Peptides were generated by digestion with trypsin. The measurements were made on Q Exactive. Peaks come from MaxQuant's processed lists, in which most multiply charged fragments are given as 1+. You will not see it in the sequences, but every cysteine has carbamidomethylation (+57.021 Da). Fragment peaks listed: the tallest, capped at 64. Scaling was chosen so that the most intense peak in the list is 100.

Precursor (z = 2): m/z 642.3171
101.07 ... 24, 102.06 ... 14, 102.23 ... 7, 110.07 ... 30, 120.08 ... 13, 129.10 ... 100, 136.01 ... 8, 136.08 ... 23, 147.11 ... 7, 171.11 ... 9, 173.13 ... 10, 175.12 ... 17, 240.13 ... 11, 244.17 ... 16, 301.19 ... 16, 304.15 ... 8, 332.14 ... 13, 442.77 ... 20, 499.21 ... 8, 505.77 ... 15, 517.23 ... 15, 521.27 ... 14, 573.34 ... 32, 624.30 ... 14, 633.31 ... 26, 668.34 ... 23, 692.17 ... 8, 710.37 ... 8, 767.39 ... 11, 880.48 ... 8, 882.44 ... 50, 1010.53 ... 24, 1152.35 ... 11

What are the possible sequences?
GSEKDVFGYGPK (prob. 99%)

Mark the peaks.
y1-H2O at 129.10; y8 at 882.44; precursor-H2O++ at 633.31; y9 at 1010.53; y6 at 668.34; imm(Y) at 136.08; y2 at 244.17; y3 at 301.19; y9++ at 505.77; b5 at 517.23; imm(E) at 102.06; y5 at 521.27; imm(F) at 120.08; y7 at 767.39; b5-H2O at 499.21; y1 at 147.11

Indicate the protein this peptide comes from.
(thale cress) hypothetical protein (AT9943_LOCUS9247, A0A7G2EGW6), residues 867 to 878; number of other genes with the same peptide: 5.

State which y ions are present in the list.
y1, y2, y3, y5, y6, y7, y8 and y9.